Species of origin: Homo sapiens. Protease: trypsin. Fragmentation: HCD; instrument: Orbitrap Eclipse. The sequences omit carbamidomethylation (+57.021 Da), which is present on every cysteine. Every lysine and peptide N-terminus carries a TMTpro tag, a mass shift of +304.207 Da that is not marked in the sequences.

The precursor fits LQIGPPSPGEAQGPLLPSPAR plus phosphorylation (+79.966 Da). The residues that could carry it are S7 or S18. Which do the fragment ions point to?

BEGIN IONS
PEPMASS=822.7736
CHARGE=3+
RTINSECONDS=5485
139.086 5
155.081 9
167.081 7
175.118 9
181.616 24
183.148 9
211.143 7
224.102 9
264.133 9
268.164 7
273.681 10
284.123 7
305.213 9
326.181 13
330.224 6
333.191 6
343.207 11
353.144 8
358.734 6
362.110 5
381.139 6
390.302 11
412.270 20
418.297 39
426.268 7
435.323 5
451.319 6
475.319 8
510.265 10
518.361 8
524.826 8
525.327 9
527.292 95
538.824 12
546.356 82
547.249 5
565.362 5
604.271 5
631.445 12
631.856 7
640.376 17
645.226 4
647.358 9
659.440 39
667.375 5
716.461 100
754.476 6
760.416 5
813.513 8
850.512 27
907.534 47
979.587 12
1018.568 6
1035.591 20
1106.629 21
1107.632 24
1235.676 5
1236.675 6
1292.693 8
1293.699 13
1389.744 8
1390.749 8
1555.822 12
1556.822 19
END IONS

The peptide is LQIGPPS(+79.97)PGEAQGPLLPSPAR, with the modification on S7. A modification at S7 accounts for y5 at 527.292, y8 at 850.512 and y9 at 907.534, whereas one at S18 does not.

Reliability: almost certain
Peak identities:
internal GP	155.081
y1	175.118
internal PL-28	183.148
internal PL	211.143
internal IGP	268.164
internal PGE	284.123
whole tag	305.213
y3-17	326.181
y3	343.207
internal PPS(+79.97)	362.110
a1	390.302
b1	418.297
y5-17	510.265
a2	518.361
y5	527.292
b2	546.356
a3	631.445
y6	640.376
internal PPS(+79.97)PGE	645.226
b3	659.440
b4	716.461
b5	813.513
y8	850.512
y9	907.534
b7-98	979.587
y10-17	1018.568
y10	1035.591
y11	1106.629
y11 M+1	1107.632
y12	1235.676
y12 M+1	1236.675
y13	1292.693
y14	1389.744
y14 M+1	1390.749
y16-98	1555.822
y16-98 M+1	1556.822